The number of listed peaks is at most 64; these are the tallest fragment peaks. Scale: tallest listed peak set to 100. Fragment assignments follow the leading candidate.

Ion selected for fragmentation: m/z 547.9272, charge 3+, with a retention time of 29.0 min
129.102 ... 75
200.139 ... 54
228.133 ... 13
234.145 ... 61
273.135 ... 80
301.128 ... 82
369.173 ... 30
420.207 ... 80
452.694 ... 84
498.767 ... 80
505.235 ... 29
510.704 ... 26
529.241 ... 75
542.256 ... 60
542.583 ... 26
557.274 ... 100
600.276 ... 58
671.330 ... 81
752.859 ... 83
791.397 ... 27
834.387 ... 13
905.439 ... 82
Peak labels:
y10++: 557.274
y13++: 752.859
b2: 301.128
y8: 905.439
y12++: 671.330
a2: 273.135
b4: 529.241
y1-H2O: 129.102
p-NH3+++: 542.256
b5: 600.276
b6++: 369.173
y7: 791.397
Top hit: HYLDAHNNSTRGEK [good]
PTMs: none
Chemical formula: C68H104N24O24
Monoisotopic mass: 1640.7655 Da
Precursor mass error: -3.5 ppm
Matched intensity: 64%
Backbone bonds with an ion: 6 of 13
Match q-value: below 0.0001
Source protein: GntR family transcriptional regulator (PP_2333, Q88KF7)
Protein positions: 225-238
Neutral mass: 1640.760 Da

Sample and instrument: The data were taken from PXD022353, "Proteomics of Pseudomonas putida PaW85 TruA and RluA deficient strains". Material from Pseudomonas putida KT2440 was analysed. Sample details: strain: PaW85 (KT2440 isogenic); material: whole cells; genotype: wild type; medium: M9 glucose + casamino acids; time: mid-log phase. enzyme=trypsin. Recorded on LTQ Orbitrap XL.